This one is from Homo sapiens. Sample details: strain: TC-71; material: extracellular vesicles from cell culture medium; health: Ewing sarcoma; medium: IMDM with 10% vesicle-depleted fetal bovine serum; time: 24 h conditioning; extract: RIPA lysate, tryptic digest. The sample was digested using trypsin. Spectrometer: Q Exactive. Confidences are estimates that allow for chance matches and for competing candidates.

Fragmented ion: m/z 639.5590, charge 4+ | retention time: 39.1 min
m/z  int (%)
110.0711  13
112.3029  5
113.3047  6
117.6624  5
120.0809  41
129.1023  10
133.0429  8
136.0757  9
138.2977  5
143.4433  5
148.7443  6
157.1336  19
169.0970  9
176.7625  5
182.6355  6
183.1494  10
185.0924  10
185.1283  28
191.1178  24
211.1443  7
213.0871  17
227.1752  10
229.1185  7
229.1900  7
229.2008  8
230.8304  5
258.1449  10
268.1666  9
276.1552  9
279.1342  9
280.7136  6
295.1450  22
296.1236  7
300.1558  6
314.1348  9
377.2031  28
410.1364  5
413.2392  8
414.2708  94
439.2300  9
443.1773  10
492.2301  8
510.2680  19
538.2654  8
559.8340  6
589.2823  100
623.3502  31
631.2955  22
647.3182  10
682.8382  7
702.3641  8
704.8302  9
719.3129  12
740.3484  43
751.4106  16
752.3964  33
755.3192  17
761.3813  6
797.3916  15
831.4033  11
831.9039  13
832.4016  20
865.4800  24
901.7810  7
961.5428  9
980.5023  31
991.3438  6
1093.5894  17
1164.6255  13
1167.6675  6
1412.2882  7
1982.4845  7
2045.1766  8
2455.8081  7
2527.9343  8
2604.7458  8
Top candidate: [Carbamidomethyl]-AFDEKLFTFHADIC[Carbamidomethyl]TLPDTEK
Assignment confidence: doubtful
Competing matches: nothing close
Annotation:
ion	m/z
imm H	110.0711
imm F	120.0809
y1-H2O	129.1023
imm C(cam)	133.0429
y2-H2O	258.1449
y2	276.1552
y5²⁺	295.1450
int. PDT-H2O	296.1236
int. ADI	300.1558
int. PDT	314.1348
y3	377.2031
int. PDTE	443.1773
y4	492.2301
y5	589.2823
b10²⁺	647.3182
b11²⁺	682.8382
y6	702.3641
b12²⁺	740.3484
b6	761.3813